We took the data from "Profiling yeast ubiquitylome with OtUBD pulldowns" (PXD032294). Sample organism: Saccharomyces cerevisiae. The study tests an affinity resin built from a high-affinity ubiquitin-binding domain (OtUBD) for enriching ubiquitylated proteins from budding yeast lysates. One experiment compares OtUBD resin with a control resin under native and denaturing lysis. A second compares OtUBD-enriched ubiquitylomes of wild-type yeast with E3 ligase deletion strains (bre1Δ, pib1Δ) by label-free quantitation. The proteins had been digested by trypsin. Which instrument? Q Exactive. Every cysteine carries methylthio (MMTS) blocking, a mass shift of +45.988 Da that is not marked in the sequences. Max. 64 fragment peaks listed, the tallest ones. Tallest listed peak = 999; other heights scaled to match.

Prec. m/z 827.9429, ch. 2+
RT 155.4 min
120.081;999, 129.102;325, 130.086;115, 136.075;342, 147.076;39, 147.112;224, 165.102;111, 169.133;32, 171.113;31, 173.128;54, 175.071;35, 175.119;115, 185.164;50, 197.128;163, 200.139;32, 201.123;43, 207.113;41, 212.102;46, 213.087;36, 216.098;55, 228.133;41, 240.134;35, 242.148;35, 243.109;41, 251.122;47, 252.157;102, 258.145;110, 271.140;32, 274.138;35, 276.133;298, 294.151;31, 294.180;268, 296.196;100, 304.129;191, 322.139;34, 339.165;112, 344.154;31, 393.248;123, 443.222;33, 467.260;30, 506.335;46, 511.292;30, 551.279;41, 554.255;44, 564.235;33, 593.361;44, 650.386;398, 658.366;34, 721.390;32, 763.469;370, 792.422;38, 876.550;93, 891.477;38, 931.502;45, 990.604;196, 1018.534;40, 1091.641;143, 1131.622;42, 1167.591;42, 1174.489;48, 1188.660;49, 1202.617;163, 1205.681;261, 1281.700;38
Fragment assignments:
147.112 y1 +K
294.180 y2 +F
393.248 y3 +V
506.335 y4 +L
593.361 y5 +S
650.386 y6 +G
763.469 y7 +L
876.550 y8 +I
990.604 y9 +N
1091.641 y10 +T
1205.681 y11 +N
175.071 b2 +SS
322.139 b3 +F
564.235 b5 +QN
129.102 y1-18
130.086 y1-17
1188.660 y11-17
658.366 y12-18(2+)
304.129 b3-18
147.076 a2
171.113 internal-LG
173.128 internal-SL-28
200.139 internal-NI-28
201.123 internal-SL
216.098 internal-NT
228.133 internal-NI
240.134 internal-LGS-18
243.109 internal-QN
258.145 internal-LGS
276.133 internal-FQ
344.154 internal-QNT
443.222 internal-NTNI
120.081 imm. F
Sequence: SSFQNTNILGSLVFK (prob. 99%)
Elemental formula: C75H119N19O23; Calculated mass: 1653.8726 Da; Precursor error: -0.8 ppm; Cleavages seen: 13 of 14; From protein: EST/SMG-like protein 2 (ESL2, P36168); Order not shown by the fragments: none